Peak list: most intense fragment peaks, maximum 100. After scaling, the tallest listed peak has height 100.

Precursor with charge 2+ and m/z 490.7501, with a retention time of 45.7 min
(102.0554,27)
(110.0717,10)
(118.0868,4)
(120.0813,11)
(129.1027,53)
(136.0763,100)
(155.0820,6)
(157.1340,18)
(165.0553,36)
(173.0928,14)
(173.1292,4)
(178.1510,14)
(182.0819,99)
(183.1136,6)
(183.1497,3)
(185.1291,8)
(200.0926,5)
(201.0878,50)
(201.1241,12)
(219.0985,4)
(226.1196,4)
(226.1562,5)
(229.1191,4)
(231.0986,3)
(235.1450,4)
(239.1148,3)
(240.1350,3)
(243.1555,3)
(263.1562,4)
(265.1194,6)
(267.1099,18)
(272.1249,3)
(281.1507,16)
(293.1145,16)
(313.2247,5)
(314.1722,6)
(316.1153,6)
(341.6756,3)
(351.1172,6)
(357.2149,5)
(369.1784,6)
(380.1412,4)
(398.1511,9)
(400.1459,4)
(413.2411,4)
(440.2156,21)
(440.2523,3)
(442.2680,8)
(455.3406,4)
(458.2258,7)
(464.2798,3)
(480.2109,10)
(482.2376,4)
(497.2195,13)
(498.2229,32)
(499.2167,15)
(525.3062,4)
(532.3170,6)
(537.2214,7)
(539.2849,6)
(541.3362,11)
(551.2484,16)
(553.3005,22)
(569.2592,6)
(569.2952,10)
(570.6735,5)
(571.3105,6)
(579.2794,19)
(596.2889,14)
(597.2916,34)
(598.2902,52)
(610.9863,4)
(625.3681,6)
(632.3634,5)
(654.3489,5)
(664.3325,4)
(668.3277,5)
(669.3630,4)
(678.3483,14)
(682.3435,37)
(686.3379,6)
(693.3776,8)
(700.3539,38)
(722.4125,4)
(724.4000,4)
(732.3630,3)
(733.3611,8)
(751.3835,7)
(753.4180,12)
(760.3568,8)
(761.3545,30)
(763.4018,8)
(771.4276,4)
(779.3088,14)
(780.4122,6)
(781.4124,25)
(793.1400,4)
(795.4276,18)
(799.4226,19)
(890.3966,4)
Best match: EEKAIEVY, probability 0.50; EEKALEVY, probability 0.50
Fragment assignments (top candidate): 102.0554 -> a1 | 136.0763 -> imm. Y | 182.0819 -> y1 | 231.0986 -> a2 | 281.1507 -> y2 | 313.2247 -> int. KAI | 314.1722 -> int. AIE | 341.6756 -> b6-H2O++ | 369.1784 -> b3-H2O | 413.2411 -> int. AIEV | 440.2156 -> b4-H2O | 442.2680 -> int. EKAI | 458.2258 -> b4 | 482.2376 -> precursor-NH3++ | 553.3005 -> b5-H2O | 571.3105 -> b5 | 682.3435 -> b6-H2O | 700.3539 -> b6 | 722.4125 -> y6 | 771.4276 -> a7 | 781.4124 -> b7-H2O | 799.4226 -> b7

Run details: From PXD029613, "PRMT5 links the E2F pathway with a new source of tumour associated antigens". The material is from Homo sapiens. The sample: strain: HCT116; material: colon cancer cells. Sample preparation did not include digestion with a protease. Spectra from Orbitrap Fusion Lumos.